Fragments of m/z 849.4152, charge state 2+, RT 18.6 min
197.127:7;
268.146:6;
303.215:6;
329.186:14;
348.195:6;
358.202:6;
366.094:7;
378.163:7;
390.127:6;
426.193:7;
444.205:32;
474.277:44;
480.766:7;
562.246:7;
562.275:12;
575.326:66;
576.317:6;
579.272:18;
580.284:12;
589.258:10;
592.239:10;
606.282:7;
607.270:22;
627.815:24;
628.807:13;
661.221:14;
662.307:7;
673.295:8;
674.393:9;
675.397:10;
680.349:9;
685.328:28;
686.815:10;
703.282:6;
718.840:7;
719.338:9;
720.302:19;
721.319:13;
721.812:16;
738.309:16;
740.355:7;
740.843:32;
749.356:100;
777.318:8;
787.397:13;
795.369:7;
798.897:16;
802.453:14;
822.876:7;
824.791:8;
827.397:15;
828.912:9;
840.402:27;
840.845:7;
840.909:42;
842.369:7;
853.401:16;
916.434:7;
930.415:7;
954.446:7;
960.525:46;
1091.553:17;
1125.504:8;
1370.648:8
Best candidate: TVQDYMGTQVTGGGRK [leaning] / TVQDYMGTQVTGNRK [doubtful]
Peak annotations, assuming the first: y14^2 749.36, y6 575.33, y10 960.53, y5 474.28, precursor-17^2 840.91, b4 444.21, y14-17^2 740.84, y13^2 685.33, precursor-18^2 840.40, y12^2 627.82, b5 607.27, b6-18 720.30, a5 579.27, y11 1091.55, b6 738.31, y15^2 798.90, y8 802.45, b3 329.19, b5-18 589.26, y7 674.39, b7-18 777.32, b4-18 426.19, y14-18^2 740.36, y10^2 480.77, y2 303.22

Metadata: Source species: Flavobacterium sp. F52. Cultures harvested at mid-late growth, lysed by boiling in LDS buffer, single SDS-PAGE gel band excised, reduced/alkylated, trypsin digested; nanoLC-ESI-MS/MS on Orbitrap Fusion, 60 min gradient, 25 cm column; MaxQuant LFQ. The sample: strain: DSM2064 (UW101); material: whole cells; medium: minimal A medium with xyloglucan. The digesting enzyme was trypsin. Spectra were acquired on Orbitrap Fusion.